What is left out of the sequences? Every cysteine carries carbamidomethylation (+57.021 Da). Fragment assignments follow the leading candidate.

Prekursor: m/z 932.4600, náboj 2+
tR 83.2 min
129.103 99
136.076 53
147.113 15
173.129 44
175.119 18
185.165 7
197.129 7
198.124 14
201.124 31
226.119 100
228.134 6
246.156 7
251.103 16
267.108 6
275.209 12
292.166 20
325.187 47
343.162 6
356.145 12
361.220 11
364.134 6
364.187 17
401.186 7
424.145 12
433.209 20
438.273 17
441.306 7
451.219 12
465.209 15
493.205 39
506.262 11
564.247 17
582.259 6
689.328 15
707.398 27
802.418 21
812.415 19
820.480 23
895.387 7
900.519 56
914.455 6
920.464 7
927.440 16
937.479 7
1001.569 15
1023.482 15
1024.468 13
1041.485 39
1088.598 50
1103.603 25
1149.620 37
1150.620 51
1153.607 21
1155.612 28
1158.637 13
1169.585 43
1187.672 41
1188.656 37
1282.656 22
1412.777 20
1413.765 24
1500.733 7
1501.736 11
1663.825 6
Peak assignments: 147.113 -> y1 +K, 275.209 -> y2 +K, 438.273 -> y3 +Y, 812.415 -> y7, 927.440 -> y8 +D, 1041.485 -> y9 +N, 1169.585 -> y10 +K, 1282.656 -> y11 +I, 1500.733 -> y13 +SM, 1663.825 -> y14 +Y, 201.124 -> b2 +SL, 364.187 -> b3 +Y, 451.219 -> b4 +S, 582.259 -> b5 +M, 937.479 -> b8 +IKN, 129.103 -> y1-H2O, 1023.482 -> y9-H2O, 1024.468 -> y9-NH3, 433.209 -> b4-H2O, 564.247 -> b5-H2O, 920.464 -> b8-NH3, 173.129 -> a2, 136.076 -> immonium Y, 1501.736 -> y13 iso1
Assignment: SLYSMIKNDTSGEYKK
Match confidence: 99%
Lower-ranked matches: none found
PTMs: none
Monoisotopic mass: 1862.9084 Da
Cleavages seen: 11 of 15
Protein's organism: Homo sapiens
Precursor neutral mass: 1862.905 Da

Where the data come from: organism=Homo sapiens. Recorded for this sample: material: colon mucosa biopsy (sigmoid); clinical group: ulcerative colitis (non-inflamed tissue); method: nanoLC C18, Q Exactive Plus, positive DDA, label-free. The protein sample was treated with trypsin for digestion. The data were collected using HCD fragmentation.